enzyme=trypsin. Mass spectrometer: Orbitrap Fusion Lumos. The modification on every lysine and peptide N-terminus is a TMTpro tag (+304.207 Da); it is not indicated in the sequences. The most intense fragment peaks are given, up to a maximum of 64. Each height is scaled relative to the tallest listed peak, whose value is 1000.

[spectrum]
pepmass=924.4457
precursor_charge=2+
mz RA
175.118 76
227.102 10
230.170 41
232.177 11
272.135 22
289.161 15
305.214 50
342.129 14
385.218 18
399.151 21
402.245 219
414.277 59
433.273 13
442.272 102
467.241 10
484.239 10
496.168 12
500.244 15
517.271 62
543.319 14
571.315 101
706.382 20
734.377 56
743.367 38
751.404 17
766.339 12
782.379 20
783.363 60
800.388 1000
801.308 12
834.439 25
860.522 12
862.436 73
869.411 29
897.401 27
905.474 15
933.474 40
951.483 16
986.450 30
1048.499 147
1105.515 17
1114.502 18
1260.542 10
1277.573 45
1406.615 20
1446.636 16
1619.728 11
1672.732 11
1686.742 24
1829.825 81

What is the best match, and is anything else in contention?
HEYQAN[Deamidated]GPEDLNR (confident)

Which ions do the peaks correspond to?
175.118 [y1], 227.102 [PE internal], 272.135 [y2-17], 289.161 [y2], 305.214 [whole tag], 342.129 [PED internal], 385.218 [y3-17], 399.151 [N[Deamidated]GPE internal], 402.245 [y3], 414.277 [a1], 442.272 [b1], 500.244 [y4-17], 517.271 [y4], 543.319 [a2], 571.315 [b2], 706.382 [a3], 734.377 [b3], 743.367 [y6], 782.379 [y7-18], 783.363 [y7-17], 800.388 [y7], 834.439 [a4], 862.436 [b4], 897.401 [y8-18], 905.474 [a5], 933.474 [b5], 986.450 [y9], 1048.499 [b6], 1105.515 [b7], 1114.502 [y10], 1260.542 [y11-17], 1277.573 [y11], 1406.615 [y12], 1446.636 [b10]